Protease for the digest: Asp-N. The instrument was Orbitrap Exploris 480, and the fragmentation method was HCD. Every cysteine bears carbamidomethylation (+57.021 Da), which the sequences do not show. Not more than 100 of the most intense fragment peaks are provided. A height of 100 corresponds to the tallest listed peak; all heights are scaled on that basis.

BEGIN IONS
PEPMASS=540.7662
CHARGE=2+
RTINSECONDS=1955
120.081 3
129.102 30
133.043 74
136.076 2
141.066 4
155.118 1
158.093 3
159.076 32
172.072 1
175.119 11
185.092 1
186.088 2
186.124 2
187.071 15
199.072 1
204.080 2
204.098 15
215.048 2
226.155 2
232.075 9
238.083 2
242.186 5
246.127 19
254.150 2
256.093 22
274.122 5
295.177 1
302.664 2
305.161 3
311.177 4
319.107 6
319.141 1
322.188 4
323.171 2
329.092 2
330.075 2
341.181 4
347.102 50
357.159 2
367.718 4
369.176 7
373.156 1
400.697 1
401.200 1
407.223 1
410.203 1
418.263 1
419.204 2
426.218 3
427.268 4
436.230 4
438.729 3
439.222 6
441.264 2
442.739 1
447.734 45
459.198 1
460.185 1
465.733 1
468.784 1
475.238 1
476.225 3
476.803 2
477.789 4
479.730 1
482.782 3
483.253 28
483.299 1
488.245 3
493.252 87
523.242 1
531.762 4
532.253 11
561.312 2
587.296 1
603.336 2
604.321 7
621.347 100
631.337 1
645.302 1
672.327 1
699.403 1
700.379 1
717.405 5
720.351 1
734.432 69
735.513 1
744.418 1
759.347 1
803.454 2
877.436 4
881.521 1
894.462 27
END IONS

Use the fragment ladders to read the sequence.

The precursor is at m/z 540.7662, its charge is 2+, and its neutral mass is 1079.518 Da.

Starting from water plus a proton (19.018), the y series reads from the C-terminus:
y1 175.119: +156.101 = R
y2 322.188: +147.069 = F
y3 436.230: +114.042 = N
y4 493.252: +57.022 = G
y5 621.347: +128.095 = K
y6 734.432: +113.085 = L/I
y7 894.462: +160.030 = C(+57.02)
Final y -> MH+: 186.06 = a gap that may be W, or A + D, or E + G (this step gives no order)

b series, N-terminal end first, starting from the mass of a proton (1.007):
b ion 187.071: +186.064 = a gap that may be W, or A + D, or E + G (this step gives no order)
b ion 347.102: +160.031 = C(+57.02)
b ion 460.185: +113.083 = L/I
b ion 645.302: +185.117 = a gap that may be G + K (this step gives no order)
b ion 759.347: +114.045 = N
Last b ion to MH+ minus water: 303.17 = a gap that may be F + R (this step gives no order)

Putting the steps together: <gap 186.064>CLKGNFR. This is not a full sequence. Mass does not tell L from I, so L stands for either.

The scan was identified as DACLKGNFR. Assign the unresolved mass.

186.064 = DA (calculated 186.064)
Peptide mass: 1079.518 Da (calculated).

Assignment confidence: 99%
Ions assigned: 175.119 y1 +R; 322.188 y2 +F; 436.230 y3 +N; 493.252 y4 +G; 621.347 y5 +K; 311.177 y5 2+; 734.432 y6 +L; 367.718 y6 2+; 894.462 y7 +C; 447.734 y7 2+; 483.253 y8 2+ +A; 187.071 b2 +DA; 347.102 b3 +C; 460.185 b4 +L; 645.302 b6 +KG; 759.347 b7 +N; 158.093 y1-NH3; 305.161 y2-NH3; 419.204 y3-NH3; 475.238 y4-H2O; 476.225 y4-NH3; 604.321 y5-NH3; 302.664 y5-NH3 2+; 717.405 y6-NH3; 877.436 y7-NH3; 439.222 y7-NH3 2+; 329.092 b3-H2O; 159.076 a2; 319.107 a3; 531.762 prec-H2O 2+; 532.253 prec-NH3 2+; 172.072 int(GN); 186.124 int(KG); 204.080 int(AC-CO); 232.075 int(AC); 242.186 int(LK); 246.127 int(CL-CO); 274.122 int(CL); 319.141 int(GNF); 120.081 immonium F; 133.043 immonium C(cam)